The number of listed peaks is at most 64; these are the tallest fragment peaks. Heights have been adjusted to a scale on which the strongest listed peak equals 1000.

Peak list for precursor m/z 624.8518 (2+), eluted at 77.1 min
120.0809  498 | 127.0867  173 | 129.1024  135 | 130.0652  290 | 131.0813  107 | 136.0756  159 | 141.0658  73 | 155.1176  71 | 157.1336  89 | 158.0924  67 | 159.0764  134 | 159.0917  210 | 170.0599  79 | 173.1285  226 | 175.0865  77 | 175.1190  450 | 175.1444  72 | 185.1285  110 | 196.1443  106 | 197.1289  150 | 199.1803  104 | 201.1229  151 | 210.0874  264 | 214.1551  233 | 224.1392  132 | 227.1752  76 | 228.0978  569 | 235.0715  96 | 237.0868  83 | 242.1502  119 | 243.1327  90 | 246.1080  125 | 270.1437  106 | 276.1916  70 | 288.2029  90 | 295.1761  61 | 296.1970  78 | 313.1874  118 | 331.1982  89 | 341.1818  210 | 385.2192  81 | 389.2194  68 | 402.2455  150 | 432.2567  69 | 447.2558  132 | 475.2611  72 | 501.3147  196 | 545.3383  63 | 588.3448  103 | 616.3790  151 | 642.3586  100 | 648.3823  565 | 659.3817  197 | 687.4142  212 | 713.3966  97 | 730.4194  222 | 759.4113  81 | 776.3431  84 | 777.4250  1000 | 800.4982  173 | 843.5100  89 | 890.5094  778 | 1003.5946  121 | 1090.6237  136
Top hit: ASSLLEFVNLR
Confidence in the match: confident, 99%
Modified residues: none | Calculated monoisotopic mass: 1247.6874 Da | Precursor error: +1.3 ppm | Share of listed intensity explained: 55% | Bond coverage: 9 of 10 | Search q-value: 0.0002
Peak annotations:
777.4250 y6
890.5094 y7
228.0978 b3-H2O
648.3823 y5
120.0809 imm. F
175.1190 y1
173.1285 int. SL-CO
341.1818 b4-H2O
501.3147 y4
201.1229 int. SL
402.2455 y3
1090.6237 y9
159.0764 b2
246.1080 b3
1003.5946 y8
131.0813 a2
199.1803 int. LL-CO
288.2029 y2
243.1327 int. LE
385.2192 y3-NH3
759.4113 y6-H2O
227.1752 int. LL
141.0658 b2-H2O
389.2194 y6++
158.0924 y1-NH3

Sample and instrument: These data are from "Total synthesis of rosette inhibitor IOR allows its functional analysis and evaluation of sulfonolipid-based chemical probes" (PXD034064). Enzyme used for proteolysis: trypsin.